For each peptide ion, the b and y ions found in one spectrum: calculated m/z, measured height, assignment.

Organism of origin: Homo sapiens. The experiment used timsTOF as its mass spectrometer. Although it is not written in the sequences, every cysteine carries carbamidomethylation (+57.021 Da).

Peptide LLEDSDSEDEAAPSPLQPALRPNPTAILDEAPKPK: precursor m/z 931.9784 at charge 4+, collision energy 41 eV
"227.175","489" (b2)
"356.218","565" (b3)
"640.366","689" (y12++)
"669.393","310" (y6)
"673.304","544" (b6)
"784.420","372" (y7)
"897.504","158" (y8)
"964.552","613" (y18++)
"1010.588","200" (y9)
"1028.581","462" (y19++)
"1081.625","296" (y10)
"1085.123","344" (y20++)
"1133.448","241" (b10)
"1133.650","999" (y21++)
"1177.166","234" (y22++)
"1204.485","338" (b11)
"1223.590","407" (b23++)
"1225.692","889" (y23++)
"1275.522","379" (b12)

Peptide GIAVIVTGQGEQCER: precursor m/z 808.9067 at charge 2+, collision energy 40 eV
"341.218","933" (b4)
"454.302","636" (b5)
"553.371","537" (b6)
"592.251","355" (y4)
"654.419","215" (b7)
"721.293","702" (y5)
"778.315","429" (y6)
"896.520","339" (b10)
"906.373","660" (y7)
"963.395","107" (y8)
"1025.563","388" (b11)
"1064.443","999" (y9)
"1163.511","454" (y10)
"1276.595","520" (y11)

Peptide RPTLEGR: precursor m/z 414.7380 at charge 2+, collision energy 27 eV
"232.140","609" (y2)
"254.161","540" (b2)
"468.293","364" (b4)
"474.267","434" (y4)
"575.315","295" (y5)
"597.336","647" (b5)
"654.357","251" (b6)
"672.367","999" (y6)

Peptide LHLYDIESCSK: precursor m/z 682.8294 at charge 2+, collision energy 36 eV
"251.150","757" (b2)
"364.234","999" (b3)
"394.175","111" (y3)
"481.208","747" (y4)
"610.250","323" (y5)
"642.325","363" (b5)
"723.334","646" (y6)
"838.361","726" (y7)
"971.483","252" (b8)
"1001.424","575" (y8)
"1114.509","777" (y9)
"1218.546","555" (b10)

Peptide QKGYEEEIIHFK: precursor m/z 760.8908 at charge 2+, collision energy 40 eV
"294.181","607" (y2)
"431.240","559" (y3)
"544.324","503" (y4)
"606.288","999" (b5)
"657.408","559" (y5)
"915.493","296" (y7)
"1044.536","480" (y8)

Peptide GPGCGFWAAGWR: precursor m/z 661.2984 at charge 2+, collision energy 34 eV
"361.198","844" (y2)
"372.134","542" (b4)
"418.220","851" (y3)
"429.155","471" (b5)
"489.257","535" (y4)
"560.294","640" (y5)
"576.224","338" (b6)
"746.373","999" (y6)
"762.303","500" (b7)
"833.340","274" (b8)
"893.442","310" (y7)
"904.377","70" (b9)
"950.463","520" (y8)
"961.398","584" (b10)
"1110.494","197" (y9)
"1167.515","302" (y10)

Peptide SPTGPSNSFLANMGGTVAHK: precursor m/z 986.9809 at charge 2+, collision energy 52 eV
"343.161","326" (b4)
"440.214","633" (b5)
"454.277","722" (y4)
"555.325","415" (y5)
"612.346","712" (y6)
"641.289","544" (b7)
"669.368","623" (y7)
"728.321","880" (b8)
"800.408","999" (y8)
"914.451","594" (y9)
"985.488","326" (y10)
"988.473","415" (b10)
"1098.572","307" (y11)
"1332.673","485" (y13)

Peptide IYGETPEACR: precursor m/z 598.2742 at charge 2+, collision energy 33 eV
"277.155","196" (b2)
"334.176","170" (b3)
"335.150","249" (y2)
"406.187","196" (y3)
"463.219","373" (b4)
"535.229","238" (y4)
"564.266","290" (b5)
"632.282","905" (y5)
"733.330","554" (y6)
"790.362","170" (b7)
"862.372","136" (y7)
"919.394","999" (y8)
"1082.457","241" (y9)

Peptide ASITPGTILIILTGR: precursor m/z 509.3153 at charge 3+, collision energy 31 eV
"333.188","543" (y3)
"373.208","783" (b4)
"446.272","448" (y4)
"559.356","831" (y5)
"577.369","999" (y11++)
"628.330","256" (b7)
"672.440","647" (y6)
"741.414","480" (b8)
"785.524","695" (y7)
"1056.678","344" (y10)